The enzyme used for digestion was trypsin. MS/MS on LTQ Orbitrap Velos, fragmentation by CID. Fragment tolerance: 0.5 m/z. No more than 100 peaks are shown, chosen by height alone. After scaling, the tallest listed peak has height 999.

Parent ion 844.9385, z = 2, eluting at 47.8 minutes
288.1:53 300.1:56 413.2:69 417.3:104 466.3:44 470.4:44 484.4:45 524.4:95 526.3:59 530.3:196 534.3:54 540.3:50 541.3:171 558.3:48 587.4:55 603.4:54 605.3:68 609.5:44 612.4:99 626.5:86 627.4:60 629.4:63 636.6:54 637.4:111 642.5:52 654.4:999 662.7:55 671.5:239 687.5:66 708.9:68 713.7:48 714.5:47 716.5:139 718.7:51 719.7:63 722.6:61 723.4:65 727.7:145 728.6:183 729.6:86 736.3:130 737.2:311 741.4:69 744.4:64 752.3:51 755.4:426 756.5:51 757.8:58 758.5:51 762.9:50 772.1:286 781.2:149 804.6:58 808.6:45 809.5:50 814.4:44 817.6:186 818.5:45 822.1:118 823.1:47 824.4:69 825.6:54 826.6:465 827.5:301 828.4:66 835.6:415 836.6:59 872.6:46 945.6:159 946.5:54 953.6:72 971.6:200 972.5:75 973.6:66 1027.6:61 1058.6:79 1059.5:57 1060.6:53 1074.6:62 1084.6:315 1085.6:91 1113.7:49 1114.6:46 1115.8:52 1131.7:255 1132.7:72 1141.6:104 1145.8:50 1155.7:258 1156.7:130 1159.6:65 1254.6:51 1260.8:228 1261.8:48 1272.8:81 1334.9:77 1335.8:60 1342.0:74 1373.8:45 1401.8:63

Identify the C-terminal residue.
The residue is lysine (K).

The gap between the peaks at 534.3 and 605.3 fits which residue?
gap=71.0; residue=alanine (A); residue mass=71.0

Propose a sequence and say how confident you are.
{"SFLWALETEKEHAK": "almost certain, 99%"}

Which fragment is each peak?
484.4 y4
612.4 y5 +K
741.4 y6 +E
971.6 y8 +ET
1084.6 y9 +L
1155.7 y10 +A
671.5 y11^2+ +W
534.3 b4
605.3 b5 +A
1334.9 b11
772.1 b13^2+ +HA
466.3 y4-18
723.4 y6-18
824.4 y7-18
953.6 y8-18
587.4 b5-18
835.6 p-18^2+
972.5 y8 isotope
1085.6 y9 isotope
1156.7 y10 isotope
1335.8 b11 isotope

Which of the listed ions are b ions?
b4, b5, b11 and b13.

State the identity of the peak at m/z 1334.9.
m/z 1334.9 is b11: the first 11 residues (SFLWALETEKE), charge 1+.

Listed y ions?
y4, y5, y6, y8, y9, y10 and y11.

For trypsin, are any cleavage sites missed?
Missed sites: 1, after K10.